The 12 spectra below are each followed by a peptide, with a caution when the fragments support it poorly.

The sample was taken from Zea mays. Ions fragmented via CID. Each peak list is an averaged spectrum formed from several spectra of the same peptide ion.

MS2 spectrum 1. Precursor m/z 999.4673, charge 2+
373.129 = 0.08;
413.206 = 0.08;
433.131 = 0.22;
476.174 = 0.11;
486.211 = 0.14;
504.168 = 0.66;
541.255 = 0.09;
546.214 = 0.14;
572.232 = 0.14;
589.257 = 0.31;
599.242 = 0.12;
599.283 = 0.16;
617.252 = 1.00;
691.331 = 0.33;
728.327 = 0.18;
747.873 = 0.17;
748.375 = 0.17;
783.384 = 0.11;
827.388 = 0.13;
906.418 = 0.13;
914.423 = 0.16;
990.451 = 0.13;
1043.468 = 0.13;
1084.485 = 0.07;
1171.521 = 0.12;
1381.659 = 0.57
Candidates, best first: {"ADMDALPLQESVEWEHK": "confident, 99%"}
Formula: C87H132N22O30S; Stretches of unproven order: A1-D2, M3-D4, P7-L8, E15-K17
What each peak is: b6 = 617.252, b5 = 504.168, y11 = 1381.659, y11 2+ = 691.331, a6 = 589.257, b4 = 433.131, y5 = 728.327, y12 2+ 13C = 748.375, y12 2+ = 747.873, y4 = 599.283, y7 = 914.423, b8 = 827.388, y8 = 1043.468, y15 2+ = 906.418, precursor-H2O 2+ = 990.451, b11 = 1171.521, b6-H2O = 599.242, y13 2+ = 783.384, a5 = 476.174, y3 = 413.206, b10 = 1084.485

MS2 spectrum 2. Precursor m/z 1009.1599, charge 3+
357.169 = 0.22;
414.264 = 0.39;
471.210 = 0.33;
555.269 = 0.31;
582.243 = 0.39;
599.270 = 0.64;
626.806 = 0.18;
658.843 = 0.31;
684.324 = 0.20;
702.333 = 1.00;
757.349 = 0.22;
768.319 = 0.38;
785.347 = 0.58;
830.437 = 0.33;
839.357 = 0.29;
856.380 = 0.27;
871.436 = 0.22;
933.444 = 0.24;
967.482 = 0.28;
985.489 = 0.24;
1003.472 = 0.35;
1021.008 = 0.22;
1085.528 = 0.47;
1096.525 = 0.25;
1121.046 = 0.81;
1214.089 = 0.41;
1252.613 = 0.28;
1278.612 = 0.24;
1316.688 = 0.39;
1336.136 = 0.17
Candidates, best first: {"DLGANQWAEADILSFAAGVESNTNHPLGK": "probable, 90%"}
Formula: C132H201N37O45; Stretches of unproven order: D1-A4, D11-I12, L13-A17, G18-V19, S21-H25, P26-K29
What each peak is: y22 2+ = 1121.046, b6 = 599.270, b7 = 785.347, y21 2+ = 1085.528, y23 2+ = 1214.089, b6-NH3 = 582.243, y4 = 414.264, b7-NH3 = 768.319, precursor-NH3 3+ = 1003.472, b5 = 471.210, b8-NH3 = 839.357, y9 = 967.482, y12 = 1252.613, b8 = 856.380, y10 = 1096.525, y19 2+ = 985.489, b4 = 357.169, y20 2+ = 1021.008, y17 2+ = 871.436, a7 = 757.349, y12 2+ = 626.806

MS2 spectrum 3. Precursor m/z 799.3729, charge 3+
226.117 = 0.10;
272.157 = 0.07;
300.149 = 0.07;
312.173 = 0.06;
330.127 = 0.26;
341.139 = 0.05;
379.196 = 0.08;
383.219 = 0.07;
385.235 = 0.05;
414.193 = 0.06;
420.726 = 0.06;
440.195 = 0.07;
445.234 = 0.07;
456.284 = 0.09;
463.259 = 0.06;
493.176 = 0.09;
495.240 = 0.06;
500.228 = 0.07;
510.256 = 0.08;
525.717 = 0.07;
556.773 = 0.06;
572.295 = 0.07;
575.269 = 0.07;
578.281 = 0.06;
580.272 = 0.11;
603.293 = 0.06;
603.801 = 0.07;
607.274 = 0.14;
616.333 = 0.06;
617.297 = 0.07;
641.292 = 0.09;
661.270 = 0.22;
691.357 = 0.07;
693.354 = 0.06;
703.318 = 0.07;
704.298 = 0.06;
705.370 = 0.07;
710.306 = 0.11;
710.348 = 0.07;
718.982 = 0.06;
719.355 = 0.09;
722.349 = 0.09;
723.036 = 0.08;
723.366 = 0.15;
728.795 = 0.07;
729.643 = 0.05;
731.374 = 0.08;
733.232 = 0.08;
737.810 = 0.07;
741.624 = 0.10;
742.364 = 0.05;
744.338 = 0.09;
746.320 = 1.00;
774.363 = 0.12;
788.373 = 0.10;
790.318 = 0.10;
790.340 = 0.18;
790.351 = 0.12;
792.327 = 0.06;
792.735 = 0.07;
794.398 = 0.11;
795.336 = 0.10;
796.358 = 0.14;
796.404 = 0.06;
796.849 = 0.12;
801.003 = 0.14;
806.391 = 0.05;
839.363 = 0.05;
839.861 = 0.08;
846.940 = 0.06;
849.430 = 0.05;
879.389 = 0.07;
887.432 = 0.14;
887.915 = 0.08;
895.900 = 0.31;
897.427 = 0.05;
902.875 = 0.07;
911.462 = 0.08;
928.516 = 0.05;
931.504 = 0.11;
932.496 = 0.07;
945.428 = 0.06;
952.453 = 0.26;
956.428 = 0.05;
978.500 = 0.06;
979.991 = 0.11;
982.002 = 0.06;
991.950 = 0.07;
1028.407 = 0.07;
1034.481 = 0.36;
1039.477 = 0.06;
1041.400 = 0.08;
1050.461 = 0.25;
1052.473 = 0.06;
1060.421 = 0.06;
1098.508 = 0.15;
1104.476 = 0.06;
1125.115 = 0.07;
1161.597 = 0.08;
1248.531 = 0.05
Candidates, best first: {"AEEYLLSVPQDTPYSEFN(deam)HR": "confident, 99%"}
Formula: C107H154N26O37; Stretches of unproven order: A1-E2, P9-T12, P13-Y14, E16-N18, H19-R20
What each peak is: y12 2+ = 746.320, y15 2+ = 895.900, y16 2+ = 952.453, b3 = 330.127, y8 = 1050.461, y18 2+ = 1098.508, b8-H2O = 887.432, y6 = 790.351, b7-H2O = 788.373, b6 = 719.355, b4 = 493.176, y14 2+ 13C = 839.861, a6 = 691.357, y12-NH3 2+ = 737.810, y5 = 703.318, y8 2+ = 525.717, y2 = 312.173, y10-H2O = 1248.531, b7 = 806.391, internal-PQD = 341.139, y14 2+ = 839.363

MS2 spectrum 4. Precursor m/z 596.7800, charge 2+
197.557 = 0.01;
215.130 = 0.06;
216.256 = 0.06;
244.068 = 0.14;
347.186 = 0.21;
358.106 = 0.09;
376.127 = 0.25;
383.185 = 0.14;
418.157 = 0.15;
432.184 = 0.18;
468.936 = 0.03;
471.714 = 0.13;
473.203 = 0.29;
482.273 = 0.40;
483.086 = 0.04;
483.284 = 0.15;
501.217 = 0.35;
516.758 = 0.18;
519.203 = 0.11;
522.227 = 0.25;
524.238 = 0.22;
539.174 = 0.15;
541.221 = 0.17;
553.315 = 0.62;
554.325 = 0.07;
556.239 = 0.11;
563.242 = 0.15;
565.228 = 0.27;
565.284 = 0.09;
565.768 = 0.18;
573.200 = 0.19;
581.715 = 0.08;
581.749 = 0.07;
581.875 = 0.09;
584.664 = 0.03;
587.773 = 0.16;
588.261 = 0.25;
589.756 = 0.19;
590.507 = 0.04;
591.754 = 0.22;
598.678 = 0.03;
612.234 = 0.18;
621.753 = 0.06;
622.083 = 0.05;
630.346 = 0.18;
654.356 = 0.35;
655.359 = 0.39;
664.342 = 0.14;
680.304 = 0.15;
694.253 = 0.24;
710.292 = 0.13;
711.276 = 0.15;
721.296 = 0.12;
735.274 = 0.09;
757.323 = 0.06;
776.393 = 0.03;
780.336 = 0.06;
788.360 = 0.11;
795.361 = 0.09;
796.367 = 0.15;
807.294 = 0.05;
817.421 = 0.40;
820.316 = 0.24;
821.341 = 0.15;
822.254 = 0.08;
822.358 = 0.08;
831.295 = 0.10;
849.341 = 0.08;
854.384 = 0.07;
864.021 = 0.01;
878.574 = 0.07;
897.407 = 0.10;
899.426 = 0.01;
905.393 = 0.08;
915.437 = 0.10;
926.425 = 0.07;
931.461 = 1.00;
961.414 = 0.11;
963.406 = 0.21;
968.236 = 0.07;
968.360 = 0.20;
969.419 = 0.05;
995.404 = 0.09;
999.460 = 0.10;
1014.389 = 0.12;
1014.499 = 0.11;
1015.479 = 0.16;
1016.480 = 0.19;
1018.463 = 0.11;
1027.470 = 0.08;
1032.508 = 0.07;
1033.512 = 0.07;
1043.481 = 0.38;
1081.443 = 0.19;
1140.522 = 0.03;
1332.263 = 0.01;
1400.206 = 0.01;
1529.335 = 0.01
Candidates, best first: {"C(cam)TNYTAHLGR": "confident, 99%"}
Formula: C49H77N17O16S; Stretches of unproven order: H7-L8
What each peak is: y8 = 931.461, y5 = 553.315, y7 = 817.421, y4 = 482.273, y6 = 654.356, b9-NH3 2+ = 501.217, internal-YTAH = 473.203, b3 = 376.127, precursor-NH3 2+ = 588.261, b6-NH3 = 694.253, y9-NH3 13C = 1016.480, y9 2+ = 516.758, y9-NH3 = 1015.479, precursor-H2O 2+ = 587.773, y4 13C = 483.284, b4 = 539.174, b6 = 711.276, b2-H2O = 244.068, b9 = 1018.463, b8 = 961.414, y9-H2O = 1014.499, b7-NH3 = 831.295, b3-H2O = 358.106, y9 = 1032.508, y9 13C = 1033.512, y5 13C = 554.325

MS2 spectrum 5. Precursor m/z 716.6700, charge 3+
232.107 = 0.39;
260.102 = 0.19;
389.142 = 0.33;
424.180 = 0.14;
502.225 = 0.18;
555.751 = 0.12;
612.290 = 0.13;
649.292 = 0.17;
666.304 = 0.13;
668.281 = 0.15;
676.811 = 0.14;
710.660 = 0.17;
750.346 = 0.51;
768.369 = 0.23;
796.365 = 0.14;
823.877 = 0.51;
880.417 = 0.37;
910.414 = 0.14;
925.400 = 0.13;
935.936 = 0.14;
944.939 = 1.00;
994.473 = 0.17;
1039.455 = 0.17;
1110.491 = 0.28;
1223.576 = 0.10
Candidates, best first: {"C(cam)VELFFEIAENKEDYNK": "confident, 99%"}
Formula: C96H142N22O32S; Stretches of unproven order: N11-K12, E13-K17
What each peak is: y15 2+ = 944.939, y13 2+ = 823.877, y12 2+ = 750.346, a2 = 232.107, y14 2+ = 880.417, b3 = 389.142, y9 = 1110.491, a6 = 768.369, b2 = 260.102, b4 = 502.225, y8 = 1039.455, precursor-H2O 3+ = 710.660, y16 2+ = 994.473, b5 = 649.292, y5 = 668.281, b6 = 796.365, y7 = 910.414, y11 2+ = 676.811, internal-FFE = 424.180, b7 = 925.400, y10 2+ = 612.290, y9 2+ = 555.751, y10 = 1223.576

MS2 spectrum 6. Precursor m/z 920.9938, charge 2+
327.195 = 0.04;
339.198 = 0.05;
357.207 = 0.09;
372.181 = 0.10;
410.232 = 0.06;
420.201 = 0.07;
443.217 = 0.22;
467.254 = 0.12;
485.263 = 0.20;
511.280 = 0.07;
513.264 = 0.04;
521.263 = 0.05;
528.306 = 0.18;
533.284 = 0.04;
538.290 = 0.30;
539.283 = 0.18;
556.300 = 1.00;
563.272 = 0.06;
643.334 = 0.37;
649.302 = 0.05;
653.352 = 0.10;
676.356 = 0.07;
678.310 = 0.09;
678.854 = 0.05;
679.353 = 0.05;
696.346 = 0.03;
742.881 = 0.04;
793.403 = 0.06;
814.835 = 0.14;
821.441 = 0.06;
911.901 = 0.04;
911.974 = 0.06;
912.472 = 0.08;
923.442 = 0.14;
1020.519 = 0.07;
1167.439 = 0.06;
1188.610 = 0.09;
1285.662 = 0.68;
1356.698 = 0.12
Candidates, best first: {"AIATQAPPAVPQYLSGEK": "confident, 99%"}
Formula: C83H133N21O26; Stretches of unproven order: A1-A3, P8-A9, V10-Q12, S15-K18
What each peak is: b6 = 556.300, y12 = 1285.662, y12 2+ = 643.334, b6-H2O = 538.290, b5 = 485.263, a6 = 528.306, y13 = 1356.698, b5-H2O = 467.254, internal-ATQA = 372.181, b7 = 653.352, y11 = 1188.610, b4 = 357.207, precursor-NH3 2+ = 912.472, y9 = 1020.519, y4 = 420.201, b9 = 821.441, y15 2+ = 793.403, precursor-H2O 2+ = 911.974, b4-H2O = 339.198, y13 2+ 13C = 679.353, y13 2+ = 678.854, y14 2+ = 742.881, y5 = 533.284, y6 = 696.346

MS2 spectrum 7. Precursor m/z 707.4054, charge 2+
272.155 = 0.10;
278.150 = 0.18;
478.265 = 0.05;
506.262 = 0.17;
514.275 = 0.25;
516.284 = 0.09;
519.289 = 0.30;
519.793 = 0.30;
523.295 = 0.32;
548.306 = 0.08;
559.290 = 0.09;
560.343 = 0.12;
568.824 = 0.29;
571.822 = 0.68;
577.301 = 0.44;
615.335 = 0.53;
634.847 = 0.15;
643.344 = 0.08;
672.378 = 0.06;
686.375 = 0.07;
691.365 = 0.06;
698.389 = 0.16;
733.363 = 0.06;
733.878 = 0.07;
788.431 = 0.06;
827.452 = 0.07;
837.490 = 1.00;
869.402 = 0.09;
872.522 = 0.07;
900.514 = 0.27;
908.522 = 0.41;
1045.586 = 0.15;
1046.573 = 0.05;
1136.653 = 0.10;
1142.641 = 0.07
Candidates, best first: {"ALSPHAPLIHVMK": "confident, 99%"}
Formula: C65H108N18O15S; Stretches of unproven order: A1-L2, P7-I9, M12-K13
What each peak is: y7 = 837.490, y10 2+ = 571.822, y11 2+ = 615.335, b6 = 577.301, y8 = 908.522, y9 2+ = 523.295, b10 2+ 13C = 519.793, b10 2+ = 519.289, b11 2+ = 568.824, b9 = 900.514, y4 = 514.275, y2 = 278.150, b5 = 506.262, precursor-H2O 2+ = 698.389, y9 = 1045.586, internal-PLIHV = 560.343, b3 = 272.155, b11 = 1136.653, internal-PHAPL = 516.284, b6-H2O = 559.290, a9 = 872.522, y10 = 1142.641, a5 = 478.265, y9 13C = 1046.573

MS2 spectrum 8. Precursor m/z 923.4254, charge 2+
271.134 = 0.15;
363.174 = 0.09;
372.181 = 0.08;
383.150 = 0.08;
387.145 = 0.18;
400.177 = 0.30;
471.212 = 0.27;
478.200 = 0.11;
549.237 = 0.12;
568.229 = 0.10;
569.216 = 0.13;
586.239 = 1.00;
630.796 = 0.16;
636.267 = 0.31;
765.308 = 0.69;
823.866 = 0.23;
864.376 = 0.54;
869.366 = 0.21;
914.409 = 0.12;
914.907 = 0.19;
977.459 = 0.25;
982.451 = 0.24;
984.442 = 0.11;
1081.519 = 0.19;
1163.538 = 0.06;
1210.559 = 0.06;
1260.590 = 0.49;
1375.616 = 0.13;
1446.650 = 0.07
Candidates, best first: {"AQAEADPWLVESADMGR": "confident, 99%"}
Formula: C78H120N22O28S; Stretches of unproven order: A1-Q2, M15-R17
What each peak is: b6 = 586.239, y7 = 765.308, y8 = 864.376, y11 = 1260.590, y6 = 636.267, b4 = 400.177, b5 = 471.212, y9 = 977.459, b9 = 982.451, y15 2+ = 823.866, b8 = 869.366, b10 = 1081.519, precursor-NH3 2+ = 914.907, internal-AEAD = 387.145, y11 2+ = 630.796, b3 = 271.134, b6-NH3 = 569.216, y12 = 1375.616, precursor-H2O 2+ = 914.409, y5 = 549.237, y4 = 478.200, b6-H2O = 568.229, y3 = 363.174, b4-NH3 = 383.150, a4 = 372.181, y13 = 1446.650, y10 = 1163.538, b11 = 1210.559

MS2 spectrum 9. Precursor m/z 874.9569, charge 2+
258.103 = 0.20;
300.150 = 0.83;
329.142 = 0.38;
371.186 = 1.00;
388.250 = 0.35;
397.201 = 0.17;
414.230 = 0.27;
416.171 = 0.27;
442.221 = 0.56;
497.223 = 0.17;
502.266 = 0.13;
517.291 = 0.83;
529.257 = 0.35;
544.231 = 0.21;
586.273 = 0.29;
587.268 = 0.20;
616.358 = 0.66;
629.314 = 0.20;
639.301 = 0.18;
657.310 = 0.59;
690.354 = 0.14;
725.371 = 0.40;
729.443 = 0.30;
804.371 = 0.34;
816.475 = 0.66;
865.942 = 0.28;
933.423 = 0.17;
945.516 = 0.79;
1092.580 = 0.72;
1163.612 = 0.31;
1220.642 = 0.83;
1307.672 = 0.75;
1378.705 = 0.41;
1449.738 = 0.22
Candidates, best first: {"DAIAASGAFESIVEQLK": "confident, 99%"}
Formula: C77H125N19O27; Stretches of unproven order: D1-I3, Q15-K17
What each peak is: b4 = 371.186, y11 = 1220.642, b3 = 300.150, y4 = 517.291, y8 = 945.516, y12 = 1307.672, y9 = 1092.580, y7 = 816.475, y5 = 616.358, b8 = 657.310, b5 = 442.221, y13 = 1378.705, y14 2+ = 725.371, y3 = 388.250, b6 = 529.257, b9 = 804.371, y10 = 1163.612, y6 = 729.443, b7 = 586.273, precursor-H2O 2+ = 865.942, a5 = 414.230, y14 = 1449.738, b7 13C = 587.268, a8 = 629.314, internal-EQ = 258.103, b8-H2O = 639.301, b10 = 933.423

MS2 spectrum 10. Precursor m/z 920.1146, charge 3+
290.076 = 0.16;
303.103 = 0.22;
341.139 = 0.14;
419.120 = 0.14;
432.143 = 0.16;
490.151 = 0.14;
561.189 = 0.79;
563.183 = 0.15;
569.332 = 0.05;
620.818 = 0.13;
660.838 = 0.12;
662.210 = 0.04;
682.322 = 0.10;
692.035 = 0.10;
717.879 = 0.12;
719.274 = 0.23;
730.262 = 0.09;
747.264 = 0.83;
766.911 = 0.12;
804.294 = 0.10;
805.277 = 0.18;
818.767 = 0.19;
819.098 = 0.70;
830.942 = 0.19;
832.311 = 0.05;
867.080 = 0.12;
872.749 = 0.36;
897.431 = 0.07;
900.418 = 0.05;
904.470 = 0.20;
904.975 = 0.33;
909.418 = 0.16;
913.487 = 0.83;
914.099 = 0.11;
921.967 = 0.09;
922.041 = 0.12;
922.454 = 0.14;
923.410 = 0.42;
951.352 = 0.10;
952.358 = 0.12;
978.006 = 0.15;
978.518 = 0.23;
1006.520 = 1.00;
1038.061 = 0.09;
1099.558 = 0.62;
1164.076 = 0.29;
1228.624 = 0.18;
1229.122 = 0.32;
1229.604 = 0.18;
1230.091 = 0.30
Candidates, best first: {"AAC(cam)EEWGFFQVINHGVPDAVVADVK": "probable, 90%"}
Formula: C125H184N32O37S; Stretches of unproven order: V11-I12, N13-V16, P17-K25
What each peak is: y19 2+ = 1006.520, b6 = 747.264, y9 = 913.487, b5 = 561.189, y20 2+ = 1099.558, b16 2+ = 923.410, y23 3+ = 872.749, y17 2+ 13C = 904.975, y18 2+ 13C = 978.518, a6 = 719.274, b3 = 303.103, y17 2+ = 904.470, y16 2+ = 830.942, internal-C(cam)E = 290.076, b4 = 432.143, y18 2+ = 978.006, internal-AC(cam)EE = 490.151, internal-C(cam)EE = 419.120, y15 2+ = 766.911, b8 13C = 952.358, y13 2+ = 660.838, precursor-H2O 3+ = 914.099, b7 = 804.294, b8 = 951.352

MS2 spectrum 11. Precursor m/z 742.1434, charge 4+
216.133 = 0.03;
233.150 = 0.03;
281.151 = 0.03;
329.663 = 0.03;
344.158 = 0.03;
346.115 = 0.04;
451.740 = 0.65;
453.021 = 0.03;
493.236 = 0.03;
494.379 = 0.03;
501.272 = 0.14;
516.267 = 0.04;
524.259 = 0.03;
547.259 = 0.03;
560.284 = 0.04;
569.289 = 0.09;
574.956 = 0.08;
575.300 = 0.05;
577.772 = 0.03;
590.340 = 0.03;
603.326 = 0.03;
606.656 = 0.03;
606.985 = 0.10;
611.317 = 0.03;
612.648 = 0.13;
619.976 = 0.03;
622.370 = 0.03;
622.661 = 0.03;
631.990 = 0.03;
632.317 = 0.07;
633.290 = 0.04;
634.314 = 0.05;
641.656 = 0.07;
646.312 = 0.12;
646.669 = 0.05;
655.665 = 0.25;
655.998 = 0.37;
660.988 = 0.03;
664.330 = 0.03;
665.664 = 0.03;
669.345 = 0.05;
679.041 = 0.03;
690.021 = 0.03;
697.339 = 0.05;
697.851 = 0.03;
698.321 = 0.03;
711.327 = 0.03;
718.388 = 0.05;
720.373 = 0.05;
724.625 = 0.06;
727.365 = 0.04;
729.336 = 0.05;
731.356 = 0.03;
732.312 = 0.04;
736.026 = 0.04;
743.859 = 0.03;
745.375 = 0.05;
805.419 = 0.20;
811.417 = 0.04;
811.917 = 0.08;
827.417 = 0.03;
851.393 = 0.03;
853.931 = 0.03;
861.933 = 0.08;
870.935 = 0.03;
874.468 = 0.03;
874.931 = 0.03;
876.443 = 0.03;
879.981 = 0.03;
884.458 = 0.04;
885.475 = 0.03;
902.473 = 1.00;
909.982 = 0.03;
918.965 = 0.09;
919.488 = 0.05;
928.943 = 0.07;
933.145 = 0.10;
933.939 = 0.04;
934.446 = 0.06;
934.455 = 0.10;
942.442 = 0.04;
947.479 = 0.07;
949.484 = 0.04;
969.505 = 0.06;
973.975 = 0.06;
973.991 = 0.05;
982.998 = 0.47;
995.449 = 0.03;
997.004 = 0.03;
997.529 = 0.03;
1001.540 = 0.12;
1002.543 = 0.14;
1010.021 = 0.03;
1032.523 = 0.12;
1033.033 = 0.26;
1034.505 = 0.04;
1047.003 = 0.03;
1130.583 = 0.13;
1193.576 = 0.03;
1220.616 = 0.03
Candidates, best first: {"APSGSFVVKPESVHAGATLEVPSEEILSK": "probable, 90%"}
Formula: C132H213N33O44; Stretches of unproven order: A1-P2, S3-V7, K9-A17, E24-K29
What each peak is: y8 = 902.473, y8 2+ = 451.740, b20 2+ = 982.998, b20 3+ 13C = 655.998, b21 2+ 13C = 1033.033, b20 3+ = 655.665, y7 = 805.419, y9 2+ = 501.272, y9 13C = 1002.543, b19 3+ = 612.648, y10 = 1130.583, b21 2+ = 1032.523, y9 = 1001.540, b7 = 646.312, y27 3+ = 933.145, b18 3+ = 574.956, b18 2+ = 861.933, b17 2+ 13C = 811.917, y6 = 718.388, b20-H2O 2+ = 973.991, b8 = 745.375, internal-PSEEIL = 669.345, b18 3+ 13C = 575.300, internal-SEE = 346.115, b8-H2O = 727.365, b17 2+ = 811.417, y8-H2O = 884.458, y8-H2O 13C = 885.475, y2-H2O = 216.133

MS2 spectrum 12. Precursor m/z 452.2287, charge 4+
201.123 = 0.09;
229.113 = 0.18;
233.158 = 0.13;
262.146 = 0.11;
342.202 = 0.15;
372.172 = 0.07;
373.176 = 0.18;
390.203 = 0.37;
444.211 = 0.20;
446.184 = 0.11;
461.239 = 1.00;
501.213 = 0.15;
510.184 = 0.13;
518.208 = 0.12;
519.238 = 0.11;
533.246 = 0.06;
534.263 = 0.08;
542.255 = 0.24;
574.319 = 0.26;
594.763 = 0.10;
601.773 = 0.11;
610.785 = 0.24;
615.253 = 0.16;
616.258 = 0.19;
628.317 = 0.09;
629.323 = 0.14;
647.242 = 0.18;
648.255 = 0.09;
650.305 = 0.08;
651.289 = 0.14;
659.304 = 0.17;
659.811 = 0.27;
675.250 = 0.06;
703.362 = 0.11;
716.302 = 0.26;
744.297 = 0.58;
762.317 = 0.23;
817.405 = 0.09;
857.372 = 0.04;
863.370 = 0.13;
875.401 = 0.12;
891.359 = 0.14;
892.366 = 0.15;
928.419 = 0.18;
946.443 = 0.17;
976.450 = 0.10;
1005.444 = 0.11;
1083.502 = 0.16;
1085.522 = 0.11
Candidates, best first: {"DLIFPHHENELAQSR": "likely, 65%", "DLIFPHHENEIAQSR": "unlikely, 35%"}
What each peak is (first sequence): y4 = 461.239, internal-PHHENE = 744.297, y3 = 390.203, y5 = 574.319, y9 2+ = 542.255, y10 2+ = 610.785, y4-NH3 = 444.211, y3-NH3 = 373.176, b2 = 229.113, y8 = 946.443, y11 2+ = 659.304, y9 = 1083.502, internal-PHHEN = 615.253, internal-PHHE = 501.213, b3 = 342.202, internal-HENE = 510.184, internal-HHEN = 518.208, y6 = 703.362, y2 = 262.146, internal-FPHH = 519.238, y10-H2O 2+ = 601.773, a2 = 201.123, y7 = 817.405, y11-H2O 2+ = 650.305, internal-PHH = 372.172, y9-H2O 2+ = 533.246